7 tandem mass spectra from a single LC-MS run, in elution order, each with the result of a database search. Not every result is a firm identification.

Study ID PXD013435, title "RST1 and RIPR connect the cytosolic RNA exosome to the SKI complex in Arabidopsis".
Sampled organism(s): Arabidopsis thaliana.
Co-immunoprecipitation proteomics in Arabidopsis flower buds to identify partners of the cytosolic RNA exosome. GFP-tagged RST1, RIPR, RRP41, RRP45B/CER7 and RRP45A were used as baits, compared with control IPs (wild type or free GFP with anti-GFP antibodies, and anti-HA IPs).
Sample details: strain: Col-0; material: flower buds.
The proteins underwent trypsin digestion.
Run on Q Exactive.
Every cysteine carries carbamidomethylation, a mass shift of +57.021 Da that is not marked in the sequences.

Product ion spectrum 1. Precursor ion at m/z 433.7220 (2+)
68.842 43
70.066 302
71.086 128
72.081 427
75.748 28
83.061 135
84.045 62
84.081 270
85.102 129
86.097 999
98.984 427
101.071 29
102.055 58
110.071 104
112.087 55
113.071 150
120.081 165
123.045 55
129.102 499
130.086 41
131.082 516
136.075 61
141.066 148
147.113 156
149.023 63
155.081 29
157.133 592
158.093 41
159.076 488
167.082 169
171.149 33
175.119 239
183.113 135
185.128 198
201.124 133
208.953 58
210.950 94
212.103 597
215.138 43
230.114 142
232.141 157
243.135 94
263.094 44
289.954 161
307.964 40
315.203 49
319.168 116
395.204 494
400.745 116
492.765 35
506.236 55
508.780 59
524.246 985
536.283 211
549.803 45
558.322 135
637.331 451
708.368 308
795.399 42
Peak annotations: 175.119 -> y1; 232.141 -> y2; 395.204 -> y3; 524.246 -> y4; 637.331 -> y5; 319.168 -> y5^2+; 708.368 -> y6; 795.399 -> y7; 159.076 -> b2; 230.114 -> b3; 158.093 -> y1-NH3; 506.236 -> y4-H2O; 141.066 -> b2-H2O; 212.103 -> b3-H2O; 131.082 -> a2; 157.133 -> int AL-CO; 185.128 -> int AL; 215.138 -> int LE-CO; 243.135 -> int LE; 84.045 -> imm(E-H2O); 86.097 -> imm(L/I); 102.055 -> imm(E); 112.087 -> imm(R-NH3); 136.075 -> imm(Y)
Likeliest peptide: ASALEYGR
Probability correct: 0.75
Also possible: ASAIEYGR - 0.25
Mass alone cannot separate the I and L versions.

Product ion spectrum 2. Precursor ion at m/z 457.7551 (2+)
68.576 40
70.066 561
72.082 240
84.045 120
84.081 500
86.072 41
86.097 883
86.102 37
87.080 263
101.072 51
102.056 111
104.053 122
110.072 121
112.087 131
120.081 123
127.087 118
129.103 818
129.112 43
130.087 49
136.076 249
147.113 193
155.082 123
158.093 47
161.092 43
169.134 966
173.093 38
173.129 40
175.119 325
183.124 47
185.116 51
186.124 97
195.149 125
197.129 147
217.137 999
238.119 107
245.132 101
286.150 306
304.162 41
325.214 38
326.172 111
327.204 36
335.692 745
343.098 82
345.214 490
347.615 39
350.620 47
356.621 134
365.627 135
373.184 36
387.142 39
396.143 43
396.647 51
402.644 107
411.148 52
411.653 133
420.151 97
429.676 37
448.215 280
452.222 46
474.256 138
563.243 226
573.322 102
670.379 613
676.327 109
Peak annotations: 147.113 -> y1; 345.214 -> y3; 474.256 -> y4; 573.322 -> y5; 670.379 -> y6; 335.692 -> y6^2+; 245.132 -> b2; 129.103 -> y1-H2O; 130.087 -> y1-NH3; 327.204 -> y3-H2O; 217.137 -> a2; 169.134 -> int PV-CO; 197.129 -> int PV; 326.172 -> int PVE; 70.066 -> imm(P); 72.082 -> imm(V); 84.045 -> imm(E-H2O); 84.081 -> imm(K-NH3); 86.097 -> imm(L/I); 102.056 -> imm(E); 104.053 -> imm(M)
Likeliest peptide: IMPVEPTK
Probability correct: 0.99
Mods: none; Error: +1.5 ppm

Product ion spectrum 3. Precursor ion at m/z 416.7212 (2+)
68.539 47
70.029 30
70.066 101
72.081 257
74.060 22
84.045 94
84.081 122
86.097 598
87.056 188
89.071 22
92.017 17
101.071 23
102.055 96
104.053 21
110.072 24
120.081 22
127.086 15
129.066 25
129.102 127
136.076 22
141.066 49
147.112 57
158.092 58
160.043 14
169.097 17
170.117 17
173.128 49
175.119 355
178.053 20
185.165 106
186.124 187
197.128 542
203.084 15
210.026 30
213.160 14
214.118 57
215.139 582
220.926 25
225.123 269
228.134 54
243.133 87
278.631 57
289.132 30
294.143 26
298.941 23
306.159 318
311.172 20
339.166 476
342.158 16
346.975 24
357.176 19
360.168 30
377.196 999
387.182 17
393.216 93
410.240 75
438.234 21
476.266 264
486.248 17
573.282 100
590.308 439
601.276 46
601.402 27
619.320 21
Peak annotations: 175.119 -> y1; 306.159 -> y2; 377.196 -> y3; 476.266 -> y4; 590.308 -> y5; 243.133 -> b2; 357.176 -> b3; 158.092 -> y1-NH3; 289.132 -> y2-NH3; 360.168 -> y3-NH3; 573.282 -> y5-NH3; 225.123 -> b2-H2O; 339.166 -> b3-H2O; 438.234 -> b4-H2O; 102.055 -> a1; 215.139 -> a2; 186.124 -> int NV-CO; 203.084 -> int AM; 214.118 -> int NV; 228.134 -> int LN; 72.081 -> imm(V); 84.045 -> imm(E-H2O); 86.097 -> imm(L/I); 87.056 -> imm(N); 104.053 -> imm(M)
Likeliest peptide: ELNVAMR
Probability correct: 0.99
Mods: none; Error: +0.7 ppm

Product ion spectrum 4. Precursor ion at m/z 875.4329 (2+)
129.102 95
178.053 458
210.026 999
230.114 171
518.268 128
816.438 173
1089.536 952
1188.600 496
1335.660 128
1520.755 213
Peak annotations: 518.268 -> y4; 816.438 -> y7; 1089.536 -> y10; 1188.600 -> y11; 1335.660 -> y12; 1520.755 -> y15; 230.114 -> b2; 129.102 -> y1-H2O
Likeliest peptide: TQGGAFVGTDGLQFSHK
Probability correct: 0.90
Mods: none; Error: +1.7 ppm

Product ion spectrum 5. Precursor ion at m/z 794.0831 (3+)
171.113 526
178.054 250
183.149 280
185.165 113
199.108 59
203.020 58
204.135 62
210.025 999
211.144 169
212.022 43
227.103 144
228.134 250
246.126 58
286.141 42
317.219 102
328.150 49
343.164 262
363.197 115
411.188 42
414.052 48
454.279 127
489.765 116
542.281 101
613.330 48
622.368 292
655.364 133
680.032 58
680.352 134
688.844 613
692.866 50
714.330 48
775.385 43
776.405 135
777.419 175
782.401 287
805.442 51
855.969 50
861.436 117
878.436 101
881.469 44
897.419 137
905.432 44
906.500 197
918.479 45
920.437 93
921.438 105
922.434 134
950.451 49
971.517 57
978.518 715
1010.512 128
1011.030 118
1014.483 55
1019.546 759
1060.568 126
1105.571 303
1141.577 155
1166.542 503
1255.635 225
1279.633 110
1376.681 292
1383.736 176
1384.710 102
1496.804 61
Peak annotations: 204.135 -> y2; 317.219 -> y3; 454.279 -> y4; 622.368 -> y6; 782.401 -> y7; 881.469 -> y8; 978.518 -> y9; 489.765 -> y9^2+; 1141.577 -> y10; 1255.635 -> y11; 1383.736 -> y12; 1496.804 -> y13; 805.442 -> y14^2+; 855.969 -> y15^2+; 906.500 -> y16^2+; 1019.546 -> y18^2+; 1105.571 -> y20^2+; 171.113 -> b2; 228.134 -> b3; 343.164 -> b4; 1011.030 -> y18-NH3^2+; 1384.710 -> b13-H2O; 692.866 -> b13-H2O^2+; 199.108 -> int PE-CO; 227.103 -> int PE; 286.141 -> int LGD; 328.150 -> int PET; 542.281 -> int PETTL; 655.364 -> int PETTLL
Likeliest peptide: GLGDPETTLLKNYPVCPAHLGK
Probability correct: 0.99
Mods: only the fixed ones; Error: +0.8 ppm

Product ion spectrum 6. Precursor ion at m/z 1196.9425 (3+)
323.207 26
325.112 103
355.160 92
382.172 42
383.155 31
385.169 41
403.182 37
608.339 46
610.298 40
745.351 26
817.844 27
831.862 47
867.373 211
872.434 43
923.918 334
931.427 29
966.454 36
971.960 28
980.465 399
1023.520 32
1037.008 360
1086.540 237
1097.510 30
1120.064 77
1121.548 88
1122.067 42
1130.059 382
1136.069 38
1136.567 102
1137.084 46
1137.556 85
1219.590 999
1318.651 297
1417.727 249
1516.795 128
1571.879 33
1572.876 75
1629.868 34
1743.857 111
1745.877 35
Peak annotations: 1219.590 -> y12; 610.298 -> y12^2+; 1318.651 -> y13; 1417.727 -> y14; 1516.795 -> y15; 1629.868 -> y16; 831.862 -> b15^2+; 867.373 -> b16^2+; 923.918 -> b17^2+; 980.465 -> b18^2+; 1037.008 -> b19^2+; 1086.540 -> b20^2+; 1136.069 -> b21^2+; 971.960 -> b18-NH3^2+; 1136.567 -> b21^2+ isotope
Likeliest peptide: IVDDSMIGEHAQHNDAILLVVVPASQASEISSSR
Probability correct: 0.90
Mods: none; Error: +4.6 ppm

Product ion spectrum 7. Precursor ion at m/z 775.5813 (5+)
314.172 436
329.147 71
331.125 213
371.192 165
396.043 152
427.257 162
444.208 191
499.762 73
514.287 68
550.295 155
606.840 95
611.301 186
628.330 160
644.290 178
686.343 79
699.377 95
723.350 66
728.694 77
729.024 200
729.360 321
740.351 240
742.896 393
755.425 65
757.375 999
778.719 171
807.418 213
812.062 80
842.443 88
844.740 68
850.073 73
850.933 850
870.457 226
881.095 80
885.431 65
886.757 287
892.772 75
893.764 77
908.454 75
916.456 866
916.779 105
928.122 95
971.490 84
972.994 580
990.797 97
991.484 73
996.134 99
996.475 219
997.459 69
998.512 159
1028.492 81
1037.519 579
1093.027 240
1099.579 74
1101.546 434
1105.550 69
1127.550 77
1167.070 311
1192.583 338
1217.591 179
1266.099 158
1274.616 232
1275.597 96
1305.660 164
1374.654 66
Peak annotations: 755.425 -> y6; 842.443 -> y7; 971.490 -> y8; 1099.579 -> y9; 550.295 -> y9^2+; 606.840 -> y10^2+; 699.377 -> y12^2+; 742.896 -> y13^2+; 807.418 -> y14^2+; 850.933 -> y15^2+; 916.456 -> y16^2+; 611.301 -> y16^3+; 972.994 -> y17^2+; 1037.519 -> y18^2+; 1101.546 -> y19^2+; 1167.070 -> y20^2+; 1217.591 -> y21^2+; 812.062 -> y21^3+; 1274.616 -> y22^2+; 850.073 -> y22^3+; 892.772 -> y23^3+; 314.172 -> b3; 427.257 -> b4; 514.287 -> b5; 628.330 -> b6; 757.375 -> b7; 870.457 -> b8; 998.512 -> b9; 1127.550 -> b10; 1093.027 -> y19-NH3^2+; 1266.099 -> y22-NH3^2+; 740.351 -> b7-NH3; 329.147 -> int QEA; 331.125 -> int SNE; 371.192 -> int EIQ; 444.208 -> int ELSN
Likeliest peptide: IAELSNEIQEAQNTMQELMSESGQLKESHSVKER
Probability correct: 0.99
Mods: none; Error: +4.7 ppm